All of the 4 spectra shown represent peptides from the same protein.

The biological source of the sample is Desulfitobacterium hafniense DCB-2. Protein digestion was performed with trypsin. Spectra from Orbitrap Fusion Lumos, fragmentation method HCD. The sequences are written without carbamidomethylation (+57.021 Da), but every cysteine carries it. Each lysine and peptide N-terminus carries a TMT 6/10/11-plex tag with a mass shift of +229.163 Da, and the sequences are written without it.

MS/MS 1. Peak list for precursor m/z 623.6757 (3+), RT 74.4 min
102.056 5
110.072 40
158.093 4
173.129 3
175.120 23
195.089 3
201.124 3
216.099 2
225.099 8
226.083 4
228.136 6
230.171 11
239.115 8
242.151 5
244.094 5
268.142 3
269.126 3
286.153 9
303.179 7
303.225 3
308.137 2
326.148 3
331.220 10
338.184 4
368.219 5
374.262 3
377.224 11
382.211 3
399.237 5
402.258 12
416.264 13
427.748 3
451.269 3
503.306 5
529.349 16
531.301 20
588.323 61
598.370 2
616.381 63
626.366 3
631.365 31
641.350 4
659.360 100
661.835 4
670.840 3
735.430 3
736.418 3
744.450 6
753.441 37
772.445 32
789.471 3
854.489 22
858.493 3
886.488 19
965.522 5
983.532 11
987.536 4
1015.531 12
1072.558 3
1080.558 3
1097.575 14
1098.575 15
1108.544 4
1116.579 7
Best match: TAEGALNETHSILQR [99%]
Peak assignments:
ion	m/z
b5	659.360
y5	616.381
b4	588.323
H immonium	110.072
y6	753.441
b6	772.445
a5	631.365
y1	175.120
y7	854.489
b3	531.301
b7	886.488
y4	529.349
b9-H2O	1098.575
y9	1097.575
y3	416.264
b2	402.258
b8	1015.531
y8	983.532
intact tag	230.171
y6(2+)	377.224
b1	331.220
y2-NH3	286.153
int(HS)	225.099
int(TH)	239.115
b9	1116.579
y2	303.179
a6	744.450
int(LN)	228.136
int(NE)	244.094
y6-H2O(2+)	368.219
y3-NH3	399.237
E immonium	102.056
a3	503.306
y8-H2O	965.522
int(LQ)	242.151
int(NE-H2O)	226.083
a8	987.536
b11-H2O(2+)	661.835
y11(2+)	641.350
y1-NH3	158.093
int(HSI)	338.184
y9-NH3	1080.558
a1	303.225
int(SI)	201.124
int(THS)	326.148
y6-H2O	735.430
y6-NH3	736.418
int(SI-CO)	173.129
b11(2+)	670.840
y7(2+)	427.748
a2	374.262
a7	858.493
int(HSIL)	451.269
int(NE-CO)	216.099
y5-H2O	598.370
int(THS-H2O)	308.137

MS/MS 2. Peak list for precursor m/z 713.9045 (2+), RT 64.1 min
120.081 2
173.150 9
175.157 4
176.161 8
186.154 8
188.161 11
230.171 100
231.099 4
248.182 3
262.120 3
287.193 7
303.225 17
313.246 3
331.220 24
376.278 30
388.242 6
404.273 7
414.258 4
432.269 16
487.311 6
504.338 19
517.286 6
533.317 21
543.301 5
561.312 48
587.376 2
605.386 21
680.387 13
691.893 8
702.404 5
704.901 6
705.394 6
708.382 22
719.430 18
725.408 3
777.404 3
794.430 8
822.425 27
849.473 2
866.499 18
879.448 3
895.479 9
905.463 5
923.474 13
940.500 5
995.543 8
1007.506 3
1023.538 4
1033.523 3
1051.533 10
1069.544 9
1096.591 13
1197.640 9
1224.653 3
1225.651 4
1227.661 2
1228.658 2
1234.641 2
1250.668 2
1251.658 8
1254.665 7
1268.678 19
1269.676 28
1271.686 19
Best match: TTEFNTQK [99%]
Peak assignments:
ion	m/z
intact tag	230.171
b3	561.312
y1	376.278
b5	822.425
b1	331.220
b4	708.382
a3	533.317
y3	605.386
y2	504.338
y4	719.430
y5	866.499
a1	303.225
b2	432.269
a4	680.387
b6	923.474
y7	1096.591
b7	1051.533
a6	895.479
a5	794.430
y6	995.543
a2	404.273
precursor-NH3(2+)	705.394
precursor-H2O(2+)	704.901
y2-NH3	487.311
y4-NH3	702.404
b6-H2O	905.463
b3-H2O	543.301
int(TE)	231.099
a7	1023.538
b2-H2O	414.258
b7-H2O	1033.523
int(FN)	262.120
F immonium	120.081
y5-NH3	849.473
y3-H2O	587.376

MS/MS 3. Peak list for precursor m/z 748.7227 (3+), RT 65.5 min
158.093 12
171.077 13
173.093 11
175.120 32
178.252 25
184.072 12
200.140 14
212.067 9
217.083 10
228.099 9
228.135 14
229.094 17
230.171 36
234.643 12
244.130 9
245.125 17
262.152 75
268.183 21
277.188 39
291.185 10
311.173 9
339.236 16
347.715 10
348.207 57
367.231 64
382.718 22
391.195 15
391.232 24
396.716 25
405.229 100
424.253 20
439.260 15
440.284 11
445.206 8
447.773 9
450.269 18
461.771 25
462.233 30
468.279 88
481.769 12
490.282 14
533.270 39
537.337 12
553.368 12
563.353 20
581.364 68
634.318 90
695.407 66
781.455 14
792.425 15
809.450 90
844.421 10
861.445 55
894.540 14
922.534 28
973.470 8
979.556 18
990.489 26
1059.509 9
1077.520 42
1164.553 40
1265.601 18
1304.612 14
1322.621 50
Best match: HTINNLGTSSENLTAAESR [99%]
Peak assignments:
ion	m/z
b5(2+)	405.229
y6	634.318
b5	809.450
b2	468.279
y2	262.152
b3	581.364
b4	695.407
b1	367.231
b4(2+)	348.207
y8	861.445
y13	1322.621
y10	1077.520
y11	1164.553
y5	533.270
intact tag	230.171
y1	175.120
y4	462.233
b6	922.534
y9	990.489
b5-NH3(2+)	396.716
b6(2+)	461.771
b3-H2O	563.353
b7	979.556
b2-H2O	450.269
y12	1265.601
int(NN)	229.094
y2-NH3	245.125
a1	339.236
b5-NH3	792.425
y3	391.195
b7(2+)	490.282
a6	894.540
int(IN)	228.135
int(IN-CO)	200.140
y13-H2O	1304.612
a5	781.455
y1-NH3	158.093
b2(2+)	234.643
b7-NH3(2+)	481.769
a3	553.368
int(TA)	173.093
a2	440.284
b3(2+)	291.185
y8-NH3	844.421
int(SE)	217.083
int(TAA)	244.130
y10-H2O	1059.509
y4-NH3	445.206
y9-NH3	973.470

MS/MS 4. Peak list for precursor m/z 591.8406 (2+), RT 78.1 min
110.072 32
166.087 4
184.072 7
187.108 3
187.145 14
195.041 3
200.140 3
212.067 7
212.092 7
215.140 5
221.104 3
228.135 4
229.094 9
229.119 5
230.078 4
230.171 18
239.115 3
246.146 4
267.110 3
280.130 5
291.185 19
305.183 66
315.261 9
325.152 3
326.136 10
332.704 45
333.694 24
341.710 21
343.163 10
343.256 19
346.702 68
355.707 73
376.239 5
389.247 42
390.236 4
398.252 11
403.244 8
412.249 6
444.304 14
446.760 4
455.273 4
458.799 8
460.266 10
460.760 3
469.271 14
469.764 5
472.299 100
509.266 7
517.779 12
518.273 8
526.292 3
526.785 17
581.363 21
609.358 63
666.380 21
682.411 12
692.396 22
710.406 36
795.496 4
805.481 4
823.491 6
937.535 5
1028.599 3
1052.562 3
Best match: LEHTINNL [99%]
Peak assignments:
ion	m/z
b2	472.299
b4(2+)	355.707
b4-H2O(2+)	346.702
b3	609.358
b4	710.406
H immonium	110.072
b4-H2O	692.396
a3	581.363
b1	343.256
intact tag	230.171
int(TI-CO)	187.145
a2	444.304
b6(2+)	469.271
b7-NH3(2+)	517.779
a4	682.411
y3-NH3	343.163
b6-H2O(2+)	460.266
a1	315.261
int(NN)	229.094
b5-H2O(2+)	403.244
b5	823.491
b5(2+)	412.249
y2-NH3	229.119
b6	937.535
int(TI)	215.140
y2-H2O	228.135
y2	246.146
a5	795.496
b5-H2O	805.481
b6-NH3(2+)	460.760
int(EH)	267.110
int(HT-H2O)	221.104
b7(2+)	526.292
int(HT)	239.115

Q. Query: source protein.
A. Flagellin (Dhaf_4189, B8FTV4).

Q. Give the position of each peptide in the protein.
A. TAEGALNETHSILQR (75-89), TTEFNTQK (127-134), LEHTINNL (323-330), HTINNLGTSSENLTAAESR (325-343).

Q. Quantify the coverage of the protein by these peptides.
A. They account for 44 of the protein's 385 residues (11%).